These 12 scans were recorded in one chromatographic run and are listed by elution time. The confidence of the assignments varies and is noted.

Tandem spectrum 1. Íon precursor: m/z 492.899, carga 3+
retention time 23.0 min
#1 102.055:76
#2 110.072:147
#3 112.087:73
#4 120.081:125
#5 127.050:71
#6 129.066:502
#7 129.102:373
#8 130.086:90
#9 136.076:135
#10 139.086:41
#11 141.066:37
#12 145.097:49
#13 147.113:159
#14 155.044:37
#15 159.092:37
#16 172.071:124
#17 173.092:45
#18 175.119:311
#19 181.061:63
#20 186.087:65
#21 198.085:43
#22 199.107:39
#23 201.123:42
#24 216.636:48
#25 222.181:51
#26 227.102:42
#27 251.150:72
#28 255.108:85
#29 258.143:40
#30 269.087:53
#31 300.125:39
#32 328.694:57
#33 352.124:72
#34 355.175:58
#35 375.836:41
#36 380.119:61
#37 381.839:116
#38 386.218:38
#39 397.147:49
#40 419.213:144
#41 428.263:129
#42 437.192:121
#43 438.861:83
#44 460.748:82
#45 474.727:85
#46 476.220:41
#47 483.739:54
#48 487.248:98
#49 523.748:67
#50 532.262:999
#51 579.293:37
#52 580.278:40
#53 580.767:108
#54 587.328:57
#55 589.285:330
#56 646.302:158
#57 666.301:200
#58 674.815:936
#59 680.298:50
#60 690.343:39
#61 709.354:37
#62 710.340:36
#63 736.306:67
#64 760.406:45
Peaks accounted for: 175.119: y1 +R | 216.636: y3++ +TR | 690.343: y5 +EE | 419.213: y6++ +F | 483.739: y7++ +E | 532.262: y8++ +P | 589.285: y9++ +N | 646.302: y10++ +N | 674.815: y11++ +G | 710.340: y12++ +A | 129.066: b2 +GA | 186.087: b3 +G | 300.125: b4 +N | 474.727: y7-H2O++ | 523.748: y8-NH3++ | 580.278: y9-H2O++ | 580.767: y9-NH3++ | 666.301: y11-NH3++ | 397.147: b5-NH3 | 172.071: internal GN | 199.107: internal PE-CO | 227.102: internal PE | 102.055: imm(E) | 112.087: imm(R-NH3) | 120.081: imm(F)
Top candidate: GAGNNPEFEETRR, probability 99%

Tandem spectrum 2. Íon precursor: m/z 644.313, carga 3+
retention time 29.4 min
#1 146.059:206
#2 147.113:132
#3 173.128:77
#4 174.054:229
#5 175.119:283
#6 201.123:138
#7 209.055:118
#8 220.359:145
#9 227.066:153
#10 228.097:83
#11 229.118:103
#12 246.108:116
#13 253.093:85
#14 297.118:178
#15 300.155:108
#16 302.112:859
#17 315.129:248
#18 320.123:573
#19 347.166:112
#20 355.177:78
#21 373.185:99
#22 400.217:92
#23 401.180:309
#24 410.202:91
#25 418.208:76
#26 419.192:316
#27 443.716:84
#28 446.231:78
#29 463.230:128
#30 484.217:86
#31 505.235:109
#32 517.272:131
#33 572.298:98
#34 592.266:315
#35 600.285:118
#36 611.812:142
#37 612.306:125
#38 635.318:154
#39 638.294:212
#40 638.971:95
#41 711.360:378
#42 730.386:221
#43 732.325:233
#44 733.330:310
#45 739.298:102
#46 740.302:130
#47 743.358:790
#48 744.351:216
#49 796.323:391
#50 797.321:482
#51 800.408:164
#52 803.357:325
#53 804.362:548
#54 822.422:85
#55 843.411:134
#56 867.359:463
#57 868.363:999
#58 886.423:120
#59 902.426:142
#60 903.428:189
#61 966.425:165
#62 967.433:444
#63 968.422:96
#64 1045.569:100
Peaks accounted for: 147.113: y1 +K | 886.423: y8 | 443.716: y8++ | 638.294: y11++ +HDH | 743.358: y13++ +PL | 843.411: y15++ +SI | 246.108: b3 +SGT | 446.231: b5 +SI | 600.285: b12++ | 822.422: y8-CH4SO | 711.360: y13-CH4SO++ | 228.097: b3-H2O | 315.129: b4-H2O
Top candidate: SGTSIPLHDHPGMHGM(+15.99)LK, probability 55%; or SGTSIPLHDHPGM(+15.99)HGMLK, probability 35%

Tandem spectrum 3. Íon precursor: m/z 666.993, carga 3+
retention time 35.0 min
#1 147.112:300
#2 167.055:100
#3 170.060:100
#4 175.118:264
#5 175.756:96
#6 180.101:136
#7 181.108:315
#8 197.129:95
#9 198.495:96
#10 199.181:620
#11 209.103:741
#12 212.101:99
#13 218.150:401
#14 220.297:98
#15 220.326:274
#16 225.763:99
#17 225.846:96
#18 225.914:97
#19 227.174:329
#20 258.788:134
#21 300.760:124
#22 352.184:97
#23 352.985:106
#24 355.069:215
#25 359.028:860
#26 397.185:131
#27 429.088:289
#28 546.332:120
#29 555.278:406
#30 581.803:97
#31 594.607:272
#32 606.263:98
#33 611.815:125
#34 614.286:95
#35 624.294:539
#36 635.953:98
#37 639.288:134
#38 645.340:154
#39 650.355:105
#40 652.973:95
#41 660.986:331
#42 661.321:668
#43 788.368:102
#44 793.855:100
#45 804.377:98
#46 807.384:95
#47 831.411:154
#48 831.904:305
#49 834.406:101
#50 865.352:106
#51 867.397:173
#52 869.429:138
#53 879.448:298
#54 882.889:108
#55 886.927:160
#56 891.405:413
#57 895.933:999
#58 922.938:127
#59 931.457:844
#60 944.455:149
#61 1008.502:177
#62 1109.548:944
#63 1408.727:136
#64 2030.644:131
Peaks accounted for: 147.112: y1 +K | 218.150: y2 +A | 831.411: y14++ | 895.933: y15++ +E | 931.457: y16++ +A | 209.103: b2 +HA | 891.405: b15++ | 886.927: y15-H2O++ | 922.938: y16-NH3++ | 882.889: b15-NH3++ | 181.108: a2 | 660.986: p-H2O+++ | 661.321: p-NH3+++
Top candidate: HAEELERLCESNRVDAK, probability 90%

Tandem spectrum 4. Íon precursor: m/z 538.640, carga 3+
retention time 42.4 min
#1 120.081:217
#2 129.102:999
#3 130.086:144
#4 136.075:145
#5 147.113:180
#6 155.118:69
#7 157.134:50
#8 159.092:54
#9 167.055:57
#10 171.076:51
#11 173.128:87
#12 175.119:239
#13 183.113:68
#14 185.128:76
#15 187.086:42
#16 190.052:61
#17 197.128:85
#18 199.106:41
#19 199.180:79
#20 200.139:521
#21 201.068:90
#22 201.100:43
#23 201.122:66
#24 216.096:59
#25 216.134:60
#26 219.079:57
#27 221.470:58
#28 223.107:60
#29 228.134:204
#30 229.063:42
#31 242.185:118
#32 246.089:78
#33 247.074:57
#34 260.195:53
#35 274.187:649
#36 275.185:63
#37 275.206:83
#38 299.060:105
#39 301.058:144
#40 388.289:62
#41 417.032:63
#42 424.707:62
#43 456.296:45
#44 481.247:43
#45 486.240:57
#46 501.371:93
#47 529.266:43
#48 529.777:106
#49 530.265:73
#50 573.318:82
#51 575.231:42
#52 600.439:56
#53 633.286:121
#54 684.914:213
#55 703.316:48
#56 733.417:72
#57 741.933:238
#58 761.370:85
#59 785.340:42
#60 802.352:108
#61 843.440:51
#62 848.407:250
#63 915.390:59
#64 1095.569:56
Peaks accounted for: 147.113: y1 +K | 275.206: y2 +K | 388.289: y3 +I | 501.371: y4 +L | 600.439: y5 +V | 456.296: y8++ +PDV | 684.914: y12++ | 741.933: y13++ +N | 246.089: b2 +MN | 703.316: b6 | 915.390: b8 +PD | 129.102: y1-H2O | 130.086: y1-NH3 | 733.417: y13-NH3++ | 229.063: b2-NH3
Top candidate: MNSDRVPDVVLIKK, probability 99%

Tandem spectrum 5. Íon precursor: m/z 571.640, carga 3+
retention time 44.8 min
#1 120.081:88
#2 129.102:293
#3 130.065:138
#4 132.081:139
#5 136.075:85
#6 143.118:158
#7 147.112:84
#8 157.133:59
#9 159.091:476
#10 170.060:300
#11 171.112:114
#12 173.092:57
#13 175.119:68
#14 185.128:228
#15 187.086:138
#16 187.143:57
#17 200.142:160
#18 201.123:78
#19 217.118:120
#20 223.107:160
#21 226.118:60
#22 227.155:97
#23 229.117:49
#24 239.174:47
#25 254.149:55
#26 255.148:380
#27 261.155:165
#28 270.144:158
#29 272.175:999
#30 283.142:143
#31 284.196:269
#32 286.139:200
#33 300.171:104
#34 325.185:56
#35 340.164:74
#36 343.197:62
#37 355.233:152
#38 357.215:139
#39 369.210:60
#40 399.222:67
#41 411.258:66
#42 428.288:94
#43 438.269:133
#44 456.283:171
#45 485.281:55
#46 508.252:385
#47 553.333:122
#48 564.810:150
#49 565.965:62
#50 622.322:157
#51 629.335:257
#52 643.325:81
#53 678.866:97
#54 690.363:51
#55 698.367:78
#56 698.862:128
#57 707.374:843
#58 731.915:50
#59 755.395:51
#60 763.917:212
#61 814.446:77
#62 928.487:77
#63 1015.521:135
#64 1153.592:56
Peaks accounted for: 147.112: y1 +K | 261.155: y2 +N | 629.335: y5 +PRD | 814.446: y7 +GK | 928.487: y8 +N | 1015.521: y9 +S | 564.810: y10++ +L | 622.322: y11++ +D | 678.866: y12++ +L | 707.374: y13++ +G | 763.917: y14++ +I | 300.171: b2 +WI | 129.102: y1-H2O | 399.222: y7-NH3++ | 698.367: y13-H2O++ | 698.862: y13-NH3++ | 755.395: y14-NH3++ | 272.175: a2 | 565.965: p-NH3+++ | 143.118: internal IG-CO | 171.112: internal IG | 201.123: internal LS | 229.117: internal LD | 284.196: internal IGL | 286.139: internal GLD | 159.091: imm(W)
Top candidate: WIGLDLSNGKPRDNK, probability 99%

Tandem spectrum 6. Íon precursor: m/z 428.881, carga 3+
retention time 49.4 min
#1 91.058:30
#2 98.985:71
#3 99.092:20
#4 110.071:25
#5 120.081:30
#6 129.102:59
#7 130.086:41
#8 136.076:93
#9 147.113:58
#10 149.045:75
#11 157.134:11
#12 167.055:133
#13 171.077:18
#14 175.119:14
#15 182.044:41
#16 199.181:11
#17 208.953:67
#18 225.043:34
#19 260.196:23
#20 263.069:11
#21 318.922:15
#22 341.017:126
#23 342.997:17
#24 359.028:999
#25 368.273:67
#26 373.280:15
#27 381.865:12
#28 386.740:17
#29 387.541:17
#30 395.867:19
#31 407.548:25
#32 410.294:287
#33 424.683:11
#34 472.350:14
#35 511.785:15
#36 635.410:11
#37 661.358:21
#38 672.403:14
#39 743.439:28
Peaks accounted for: 147.113: y1 +K | 260.196: y2 +L | 373.280: y3 +L | 472.350: y4 +V | 635.410: y5 +Y | 386.740: y6++ +H | 511.785: y8++ +YS | 263.069: b2 +DM(+15.99) | 129.102: y1-H2O | 130.086: y1-NH3 | 407.548: p-CH4SO+++ | 110.071: imm(H) | 136.076: imm(Y)
Top candidate: DM(+15.99)YSHYVLLK, probability 90%

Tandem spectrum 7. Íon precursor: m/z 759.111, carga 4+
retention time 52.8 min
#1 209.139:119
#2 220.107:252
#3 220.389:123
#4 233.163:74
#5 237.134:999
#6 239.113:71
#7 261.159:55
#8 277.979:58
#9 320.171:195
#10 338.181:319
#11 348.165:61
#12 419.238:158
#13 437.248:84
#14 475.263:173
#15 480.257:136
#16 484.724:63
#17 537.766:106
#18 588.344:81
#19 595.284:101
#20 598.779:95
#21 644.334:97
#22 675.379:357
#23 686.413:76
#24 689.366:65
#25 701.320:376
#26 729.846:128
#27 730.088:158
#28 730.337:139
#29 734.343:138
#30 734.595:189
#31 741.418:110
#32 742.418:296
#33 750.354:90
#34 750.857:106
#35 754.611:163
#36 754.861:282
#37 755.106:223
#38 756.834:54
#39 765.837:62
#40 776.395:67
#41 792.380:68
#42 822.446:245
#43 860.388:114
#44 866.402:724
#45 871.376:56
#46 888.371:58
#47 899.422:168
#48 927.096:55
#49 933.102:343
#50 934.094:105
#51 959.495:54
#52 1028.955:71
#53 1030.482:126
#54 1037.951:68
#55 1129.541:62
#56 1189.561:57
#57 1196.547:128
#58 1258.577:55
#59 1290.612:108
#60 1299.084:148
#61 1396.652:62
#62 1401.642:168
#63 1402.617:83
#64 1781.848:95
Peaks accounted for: 475.263: y5 | 588.344: y6 +I | 675.379: y7 +S | 822.446: y8 +F | 959.495: y9 +H | 480.257: y9++ | 537.766: y10++ +D | 1189.561: y11 +D | 595.284: y11++ | 1401.642: y13 +PD | 701.320: y13++ | 765.837: y14++ +E | 734.343: y20+++ | 1299.084: y24++ | 866.402: y24+++ | 899.422: y25+++ +V | 933.102: y26+++ +T | 237.134: b2 +VH | 338.181: b3 +T | 437.248: b4 +V | 1037.951: b19++ | 756.834: y14-H2O++ | 871.376: y16-NH3++ | 320.171: b3-H2O | 419.238: b4-H2O | 1028.955: b19-H2O++ | 209.139: a2 | 754.611: p-H2O++++ | 754.861: p-NH3++++ | 239.113: internal HT | 755.106: p-NH3++++ iso1
Top candidate: VHTVPLDARDGNEVEPDDDHFSIGVGSR, probability 90%

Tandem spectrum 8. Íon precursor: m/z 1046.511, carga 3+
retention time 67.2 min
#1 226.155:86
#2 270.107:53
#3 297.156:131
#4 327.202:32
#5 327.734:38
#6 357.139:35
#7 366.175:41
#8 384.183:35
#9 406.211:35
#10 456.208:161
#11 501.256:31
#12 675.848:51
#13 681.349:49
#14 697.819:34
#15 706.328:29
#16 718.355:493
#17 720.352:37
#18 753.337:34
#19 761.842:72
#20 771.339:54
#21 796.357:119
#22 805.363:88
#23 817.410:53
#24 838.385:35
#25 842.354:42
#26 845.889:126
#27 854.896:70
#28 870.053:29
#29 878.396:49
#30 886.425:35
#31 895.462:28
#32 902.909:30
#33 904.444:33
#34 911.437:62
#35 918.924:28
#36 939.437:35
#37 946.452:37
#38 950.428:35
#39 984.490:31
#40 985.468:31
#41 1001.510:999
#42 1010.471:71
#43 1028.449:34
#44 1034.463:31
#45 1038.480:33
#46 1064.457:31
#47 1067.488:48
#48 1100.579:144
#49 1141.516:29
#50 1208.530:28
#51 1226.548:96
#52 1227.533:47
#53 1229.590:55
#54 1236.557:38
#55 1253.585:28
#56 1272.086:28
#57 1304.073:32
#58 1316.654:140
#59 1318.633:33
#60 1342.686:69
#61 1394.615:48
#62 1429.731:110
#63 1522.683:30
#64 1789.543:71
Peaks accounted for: 406.211: y4 | 718.355: y7 +PTN | 817.410: y8 +V | 904.444: y9 +S | 1001.510: y10 +P | 501.256: y10++ | 1100.579: y11 +V | 1316.654: y13 +SE | 1429.731: y14 +L | 456.208: b5 | 681.349: b7 +PK | 1226.548: b13 | 1394.615: b15 +PA | 697.819: b15++ | 1522.683: b16 +Q | 761.842: b16++ | 805.363: b17++ +S | 854.896: b18++ +V | 911.437: b19++ +L | 984.490: y10-NH3 | 1208.530: b13-H2O | 753.337: b16-NH3++ | 796.357: b17-H2O++ | 845.889: b18-H2O++ | 946.452: b20-NH3++ | 1010.471: b21-H2O++ | 226.155: internal PK | 270.107: internal GPD | 297.156: internal PAQ | 357.139: internal SGPD
Top candidate: VSGPDPKPGSNCSPAQSVLSEVPSVPTNGMAK, probability 90%

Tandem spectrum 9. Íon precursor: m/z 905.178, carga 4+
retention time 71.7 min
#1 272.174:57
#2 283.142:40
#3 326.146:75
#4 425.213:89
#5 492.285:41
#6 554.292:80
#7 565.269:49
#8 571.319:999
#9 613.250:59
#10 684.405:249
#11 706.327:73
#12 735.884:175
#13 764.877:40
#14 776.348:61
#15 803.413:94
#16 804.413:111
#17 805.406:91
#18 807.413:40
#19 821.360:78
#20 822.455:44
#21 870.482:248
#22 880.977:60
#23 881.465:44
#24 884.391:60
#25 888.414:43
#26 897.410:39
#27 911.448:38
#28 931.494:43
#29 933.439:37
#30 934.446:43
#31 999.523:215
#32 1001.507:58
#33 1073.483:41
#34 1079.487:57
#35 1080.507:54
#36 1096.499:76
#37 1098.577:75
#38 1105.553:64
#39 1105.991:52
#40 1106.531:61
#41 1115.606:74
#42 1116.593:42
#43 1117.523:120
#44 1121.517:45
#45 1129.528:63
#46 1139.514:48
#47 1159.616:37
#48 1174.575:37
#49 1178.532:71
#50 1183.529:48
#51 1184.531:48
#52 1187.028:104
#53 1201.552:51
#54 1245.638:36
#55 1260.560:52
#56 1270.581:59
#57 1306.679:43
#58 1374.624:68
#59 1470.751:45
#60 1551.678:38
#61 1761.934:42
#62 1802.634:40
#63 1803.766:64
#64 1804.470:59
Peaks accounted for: 571.319: y5 | 684.405: y6 +I | 870.482: y7 +W | 999.523: y8 +E | 1098.577: y9 +V | 706.327: b6 | 821.360: b7 +D | 613.250: b10++ +EQM(+15.99) | 1551.678: b13 +LNV | 776.348: b13++ | 897.410: b15++ +QN | 1187.028: b20++ | 1260.560: b21++ +F | 1374.624: b23++ +VE | 554.292: y5-NH3 | 1096.499: b19-H2O++ | 1178.532: b20-NH3++ | 326.146: internal PNN | 425.213: internal PNNV
Top candidate: MSMKEVDEQM(+15.99)LNVQNKNSSYFVEWIPNNVK, probability 90%

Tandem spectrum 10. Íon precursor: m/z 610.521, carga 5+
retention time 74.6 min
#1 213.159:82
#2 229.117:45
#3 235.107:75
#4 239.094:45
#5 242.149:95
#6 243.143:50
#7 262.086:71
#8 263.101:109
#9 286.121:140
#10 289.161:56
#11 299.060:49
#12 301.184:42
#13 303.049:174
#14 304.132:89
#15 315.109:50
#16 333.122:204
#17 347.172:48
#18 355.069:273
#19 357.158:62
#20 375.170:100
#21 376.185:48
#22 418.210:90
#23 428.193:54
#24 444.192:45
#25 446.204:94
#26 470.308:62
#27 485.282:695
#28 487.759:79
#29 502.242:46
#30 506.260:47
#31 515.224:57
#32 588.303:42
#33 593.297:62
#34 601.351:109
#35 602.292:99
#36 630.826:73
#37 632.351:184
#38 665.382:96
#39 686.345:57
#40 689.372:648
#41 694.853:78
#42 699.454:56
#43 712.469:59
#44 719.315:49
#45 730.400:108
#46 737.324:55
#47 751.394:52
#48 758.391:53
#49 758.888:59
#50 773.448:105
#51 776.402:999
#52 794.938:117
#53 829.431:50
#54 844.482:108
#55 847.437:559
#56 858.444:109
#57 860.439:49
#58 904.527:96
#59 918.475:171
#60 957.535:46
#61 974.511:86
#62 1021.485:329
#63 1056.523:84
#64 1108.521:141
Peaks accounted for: 665.382: y6 | 974.511: y9 +PPD | 487.759: y9++ | 630.826: y12++ +ASQ | 694.853: y13++ +Q | 751.394: y14++ +L | 860.439: y16++ +AF | 470.308: b4 | 601.351: b5 +M | 301.184: b5++ | 730.400: b6 +E | 858.444: b7 +Q | 957.535: b8 +V | 686.345: y13-NH3++
Top candidate: RLSLMEQVSGVEAFLQASQPPDPHRGAK, probability 90%

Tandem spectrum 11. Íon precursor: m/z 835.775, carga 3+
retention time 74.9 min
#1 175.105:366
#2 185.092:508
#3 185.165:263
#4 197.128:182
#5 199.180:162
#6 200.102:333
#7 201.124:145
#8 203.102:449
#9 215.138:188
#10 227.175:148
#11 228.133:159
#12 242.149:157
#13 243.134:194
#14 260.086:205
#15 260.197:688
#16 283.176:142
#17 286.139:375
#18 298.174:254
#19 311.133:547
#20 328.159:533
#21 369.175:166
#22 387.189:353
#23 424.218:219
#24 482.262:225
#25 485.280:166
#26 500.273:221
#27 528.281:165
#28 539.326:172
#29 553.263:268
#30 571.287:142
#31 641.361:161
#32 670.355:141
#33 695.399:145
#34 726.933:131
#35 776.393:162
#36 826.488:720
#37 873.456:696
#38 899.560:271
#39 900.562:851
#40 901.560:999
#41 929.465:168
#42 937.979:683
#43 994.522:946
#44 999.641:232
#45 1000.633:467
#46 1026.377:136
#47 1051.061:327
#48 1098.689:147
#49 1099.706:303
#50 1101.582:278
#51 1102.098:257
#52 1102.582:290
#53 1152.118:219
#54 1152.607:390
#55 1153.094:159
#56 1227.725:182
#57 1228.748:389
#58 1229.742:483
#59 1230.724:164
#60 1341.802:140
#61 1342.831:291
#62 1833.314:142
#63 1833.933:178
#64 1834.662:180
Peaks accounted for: 260.197: y2 +LK | 873.456: y16++ | 937.979: y17++ +E | 994.522: y18++ +I | 1051.061: y19++ +L | 1101.582: y20++ +T | 1152.118: y21++ +T | 203.102: b2 +TT | 929.465: y17-NH3++ | 185.092: b2-H2O | 286.139: b3-H2O | 387.189: b4-H2O | 500.273: b5-H2O | 175.105: a2 | 228.133: internal LGG
Top candidate: TTTTLIEPIRLGGISSTEEMDLK, probability 90%

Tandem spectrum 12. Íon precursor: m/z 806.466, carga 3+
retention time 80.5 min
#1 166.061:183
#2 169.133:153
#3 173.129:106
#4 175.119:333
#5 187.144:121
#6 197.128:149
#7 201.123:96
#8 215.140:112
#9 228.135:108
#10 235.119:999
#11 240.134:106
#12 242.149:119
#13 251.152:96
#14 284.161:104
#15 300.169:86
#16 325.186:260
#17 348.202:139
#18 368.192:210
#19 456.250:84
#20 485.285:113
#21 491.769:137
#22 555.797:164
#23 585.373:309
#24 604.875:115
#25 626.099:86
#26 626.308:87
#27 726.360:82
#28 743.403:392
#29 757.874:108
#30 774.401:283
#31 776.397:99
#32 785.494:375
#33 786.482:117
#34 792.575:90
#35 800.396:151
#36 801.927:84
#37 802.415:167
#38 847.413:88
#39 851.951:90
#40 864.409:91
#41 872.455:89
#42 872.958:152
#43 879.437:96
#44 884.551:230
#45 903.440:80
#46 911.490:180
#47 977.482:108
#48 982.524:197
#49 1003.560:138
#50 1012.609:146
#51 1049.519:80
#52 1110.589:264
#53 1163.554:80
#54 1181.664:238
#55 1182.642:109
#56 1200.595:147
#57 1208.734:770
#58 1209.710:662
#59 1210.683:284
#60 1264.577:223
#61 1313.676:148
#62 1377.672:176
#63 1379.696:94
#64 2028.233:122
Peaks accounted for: 175.119: y1 +R | 585.373: y5 | 785.494: y7 +SI | 884.551: y8 +V | 1012.609: y9 +Q | 1208.734: y11 +PV | 604.875: y11++ | 743.403: b7 | 911.490: b9 +PA | 456.250: b9++ | 982.524: b10 +A | 491.769: b10++ | 1110.589: b11 +Q | 555.797: b11++ | 851.951: b17-NH3++ | 240.134: internal PAA | 325.186: internal QVP | 368.192: internal PAAQ
Top candidate: ESLRGSIPAAQVPVQVSIPSLIR, probability 90%

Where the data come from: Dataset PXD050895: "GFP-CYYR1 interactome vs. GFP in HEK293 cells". The sample is from Homo sapiens. Recorded for this sample: strain: HEK293; material: cell lysate; extract: GFP-Trap affinity pull-down. The protease used was trypsin. MS/MS on Q Exactive HF-X, fragmentation by HCD.